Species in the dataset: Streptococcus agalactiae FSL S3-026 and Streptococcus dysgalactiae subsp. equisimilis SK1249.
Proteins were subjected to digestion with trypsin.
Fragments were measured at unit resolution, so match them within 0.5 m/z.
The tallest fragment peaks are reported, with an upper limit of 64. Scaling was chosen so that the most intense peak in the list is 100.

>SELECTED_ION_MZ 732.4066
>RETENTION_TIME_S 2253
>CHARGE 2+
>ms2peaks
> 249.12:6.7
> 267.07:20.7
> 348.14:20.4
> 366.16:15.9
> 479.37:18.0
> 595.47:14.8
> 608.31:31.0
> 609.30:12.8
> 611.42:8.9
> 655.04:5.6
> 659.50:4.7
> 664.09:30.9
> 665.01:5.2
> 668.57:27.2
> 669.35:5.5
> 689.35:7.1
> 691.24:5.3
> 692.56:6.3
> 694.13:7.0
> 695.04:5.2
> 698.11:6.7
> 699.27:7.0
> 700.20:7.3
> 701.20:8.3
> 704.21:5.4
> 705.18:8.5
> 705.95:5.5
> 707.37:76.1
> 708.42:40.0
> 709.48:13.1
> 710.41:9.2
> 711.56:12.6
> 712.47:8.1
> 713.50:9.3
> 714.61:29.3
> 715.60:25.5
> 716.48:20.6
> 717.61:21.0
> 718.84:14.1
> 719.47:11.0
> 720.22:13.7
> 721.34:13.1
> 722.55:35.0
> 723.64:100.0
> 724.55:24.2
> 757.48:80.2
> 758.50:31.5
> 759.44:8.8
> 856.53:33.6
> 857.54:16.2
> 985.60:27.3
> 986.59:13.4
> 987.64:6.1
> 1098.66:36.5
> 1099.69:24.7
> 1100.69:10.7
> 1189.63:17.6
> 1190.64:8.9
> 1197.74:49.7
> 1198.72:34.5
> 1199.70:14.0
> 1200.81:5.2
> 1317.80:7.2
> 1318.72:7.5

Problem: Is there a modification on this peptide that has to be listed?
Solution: The answer is no.

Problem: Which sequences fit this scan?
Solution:
1) HEVLEVPASNIKK (prob. 90%)

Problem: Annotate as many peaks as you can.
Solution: 757.48 y7; 856.53 y8; 985.60 y9; 1098.66 y10; 1197.74 y11; 664.09 y12 2+; 267.07 b2; 366.16 b3; 479.37 b4; 608.31 b5; 707.37 b6; 1189.63 b11; 595.47 b11 2+; 1317.80 b12; 659.50 b12 2+; 655.04 y12-H2O 2+; 249.12 b2-H2O; 348.14 b3-H2O; 689.35 b6-H2O; 723.64 precursor-H2O 2+; 609.30 b5 isotope; 708.42 b6 isotope; 758.50 y7 isotope; 857.54 y8 isotope; 986.59 y9 isotope; 1099.69 y10 isotope; 1190.64 b11 isotope; 1198.72 y11 isotope; 1318.72 b12 isotope

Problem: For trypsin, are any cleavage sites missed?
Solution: Yes; the enzyme missed 1, after K12.